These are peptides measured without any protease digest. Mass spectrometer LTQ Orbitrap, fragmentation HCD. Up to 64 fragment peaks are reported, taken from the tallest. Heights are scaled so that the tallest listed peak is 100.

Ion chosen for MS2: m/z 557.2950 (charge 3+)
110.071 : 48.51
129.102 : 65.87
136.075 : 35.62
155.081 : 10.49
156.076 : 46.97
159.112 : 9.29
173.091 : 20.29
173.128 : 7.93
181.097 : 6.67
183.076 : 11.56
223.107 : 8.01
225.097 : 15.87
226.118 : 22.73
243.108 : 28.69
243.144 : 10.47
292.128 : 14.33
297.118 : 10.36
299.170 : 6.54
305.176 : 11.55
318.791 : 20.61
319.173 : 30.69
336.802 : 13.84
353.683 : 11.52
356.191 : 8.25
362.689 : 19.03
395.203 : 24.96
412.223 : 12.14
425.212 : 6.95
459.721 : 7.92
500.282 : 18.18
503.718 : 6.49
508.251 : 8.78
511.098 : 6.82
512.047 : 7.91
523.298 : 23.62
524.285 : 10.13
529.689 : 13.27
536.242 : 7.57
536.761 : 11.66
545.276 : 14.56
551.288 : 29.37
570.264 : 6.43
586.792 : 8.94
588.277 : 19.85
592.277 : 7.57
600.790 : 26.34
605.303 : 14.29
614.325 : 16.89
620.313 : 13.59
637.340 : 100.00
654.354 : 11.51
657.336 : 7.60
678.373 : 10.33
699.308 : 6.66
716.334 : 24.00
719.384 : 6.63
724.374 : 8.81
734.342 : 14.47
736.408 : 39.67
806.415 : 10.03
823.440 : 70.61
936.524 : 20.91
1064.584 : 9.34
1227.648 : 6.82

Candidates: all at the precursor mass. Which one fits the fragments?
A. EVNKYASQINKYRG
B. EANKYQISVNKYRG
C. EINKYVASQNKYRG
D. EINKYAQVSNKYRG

Answer: B
The b and y ions that match come to 4 for A, 13 for B, 5 for C and 10 for D.

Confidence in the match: 0.99
Interpreted peaks: 136.075 (Imm-Y) | 173.091 (a2) | 183.076 (b2-H2O) | 243.144 (internal NK) | 292.128 (internal YQ) | 297.118 (b3-H2O) | 319.173 (y5++) | 395.203 (y3) | 412.223 (y7++) | 425.212 (b4-H2O) | 523.298 (y4) | 524.285 (y9-NH3++) | 551.288 (p-H2O+++) | 588.277 (b5-H2O) | 614.325 (y10++) | 620.313 (y5-NH3) | 637.340 (y5) | 678.373 (y11++) | 716.334 (b6-H2O) | 719.384 (y6-NH3) | 734.342 (b6) | 736.408 (y6) | 806.415 (y7-NH3) | 823.440 (y7) | 936.524 (y8) | 1064.584 (y9) | 1227.648 (y10)
Likely co-fragmented peptide: ERTIHSYQGQIISH, 3+, precursor 556.95. Ions: 156.076 (y1) | 243.108 (y2) | 356.191 (y3) | 500.282 (b4) | 654.354 (y6) | 724.374 (b6)